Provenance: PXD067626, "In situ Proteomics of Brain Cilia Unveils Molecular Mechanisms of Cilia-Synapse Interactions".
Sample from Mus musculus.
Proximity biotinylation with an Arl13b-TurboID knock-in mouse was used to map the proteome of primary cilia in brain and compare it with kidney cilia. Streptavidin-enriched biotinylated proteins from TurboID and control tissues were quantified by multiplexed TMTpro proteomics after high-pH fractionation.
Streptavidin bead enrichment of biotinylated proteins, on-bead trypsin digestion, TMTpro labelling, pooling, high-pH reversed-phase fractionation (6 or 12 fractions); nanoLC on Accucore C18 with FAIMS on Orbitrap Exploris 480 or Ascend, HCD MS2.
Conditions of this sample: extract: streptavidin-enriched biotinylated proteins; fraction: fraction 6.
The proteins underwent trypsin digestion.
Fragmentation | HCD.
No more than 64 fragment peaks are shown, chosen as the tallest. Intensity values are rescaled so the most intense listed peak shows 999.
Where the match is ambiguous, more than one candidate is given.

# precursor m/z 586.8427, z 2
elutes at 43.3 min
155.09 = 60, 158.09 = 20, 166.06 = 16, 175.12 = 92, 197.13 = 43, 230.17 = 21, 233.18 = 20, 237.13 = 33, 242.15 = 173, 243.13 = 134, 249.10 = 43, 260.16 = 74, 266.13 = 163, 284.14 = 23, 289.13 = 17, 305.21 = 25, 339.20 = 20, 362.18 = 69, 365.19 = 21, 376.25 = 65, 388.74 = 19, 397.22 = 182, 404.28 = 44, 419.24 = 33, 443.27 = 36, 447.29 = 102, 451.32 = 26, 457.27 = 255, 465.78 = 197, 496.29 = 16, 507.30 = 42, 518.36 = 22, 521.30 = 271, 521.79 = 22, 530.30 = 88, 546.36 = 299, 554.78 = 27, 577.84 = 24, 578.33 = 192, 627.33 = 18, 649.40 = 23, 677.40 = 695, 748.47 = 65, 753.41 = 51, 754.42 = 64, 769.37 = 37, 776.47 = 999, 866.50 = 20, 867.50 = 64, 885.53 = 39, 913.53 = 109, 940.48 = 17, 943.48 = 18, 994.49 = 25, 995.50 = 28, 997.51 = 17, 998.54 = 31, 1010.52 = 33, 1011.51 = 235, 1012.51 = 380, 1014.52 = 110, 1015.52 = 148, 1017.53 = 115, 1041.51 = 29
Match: (tmtpro)-AAVMVHQL
Assignment confidence: almost certain
PTMs: a TMTpro tag on the N-terminus
Monoisotopic mass: 1171.6708 Da
Precursor error: +0.0 ppm
Backbone bonds with an ion: 7 of 7
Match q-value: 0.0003
From protein: Catenin beta-1 (Ctnnb1, Q02248)
Protein positions: 171-178
Protein's organism: Mus musculus
Cleavage: one end was not made by the enzyme
Fragment matches: 260.16: y2, 397.22: y3, 496.29: y4, 627.33: y5, 376.25: b1, 447.29: b2, 546.36: b3, 677.40: b4, 776.47: b5, 913.53: b6, 457.27: b6 2+, 521.30: b7 2+, 242.15: y2-H2O, 243.13: y2-NH3, 518.36: a3, 649.40: a4, 748.47: a5, 885.53: a6, 577.84: prec-H2O 2+, 578.33: prec-NH3 2+, 237.13: int(VH), 266.13: int(HQ), 365.19: int(VHQ), 305.21: whole tag